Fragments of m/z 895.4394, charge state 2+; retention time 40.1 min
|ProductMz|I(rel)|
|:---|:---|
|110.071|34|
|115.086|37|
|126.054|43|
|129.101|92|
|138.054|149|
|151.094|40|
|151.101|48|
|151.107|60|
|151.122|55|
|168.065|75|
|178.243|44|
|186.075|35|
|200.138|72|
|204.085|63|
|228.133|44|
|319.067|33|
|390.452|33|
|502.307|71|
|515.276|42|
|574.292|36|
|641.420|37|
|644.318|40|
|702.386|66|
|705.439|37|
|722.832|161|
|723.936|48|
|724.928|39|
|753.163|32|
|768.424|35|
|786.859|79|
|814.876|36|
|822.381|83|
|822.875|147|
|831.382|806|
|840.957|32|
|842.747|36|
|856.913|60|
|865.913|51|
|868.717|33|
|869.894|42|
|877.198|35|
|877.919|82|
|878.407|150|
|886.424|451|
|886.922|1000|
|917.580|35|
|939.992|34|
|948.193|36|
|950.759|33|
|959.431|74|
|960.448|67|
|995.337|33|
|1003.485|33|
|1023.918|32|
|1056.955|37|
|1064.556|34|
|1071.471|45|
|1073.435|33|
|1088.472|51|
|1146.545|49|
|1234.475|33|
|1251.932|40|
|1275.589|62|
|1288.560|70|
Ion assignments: {"502.307": "y4", "702.386": "y6", "1146.545": "y9", "1275.589": "y10", "228.133": "b2", "515.276": "b4", "644.318": "b5", "959.431": "b7", "1088.472": "b8", "1288.560": "b10", "722.832": "b11^2", "786.859": "b12^2", "822.381": "b13^2", "129.101": "y1-18", "822.875": "y13-17^2", "200.138": "a2", "886.424": "prec-18^2", "886.922": "prec-17^2"}
Best candidate: QVMREWEEAERQAK [secure]
Modifications: none; Chemical formula: C75H120N24O25S; Error: +3.6 ppm; Cleavages seen: 9 of 13; Protein match: Amyloid-beta precursor protein (APP, P05067); Protein positions: 408-421; Species: Homo sapiens; Observed mass: 1788.864 Da

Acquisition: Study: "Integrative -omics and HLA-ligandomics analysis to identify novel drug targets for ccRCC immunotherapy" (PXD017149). Organism(s): Homo sapiens. Sample details: material: tumor tissue; clinical group: clear cell renal cell carcinoma; extract: HLA class II peptides (Tü39 and L243 immunoprecipitation). Data were acquired on peptides that had not been treated with a protease. Note that the data were acquired on LTQ Orbitrap with HCD fragmentation.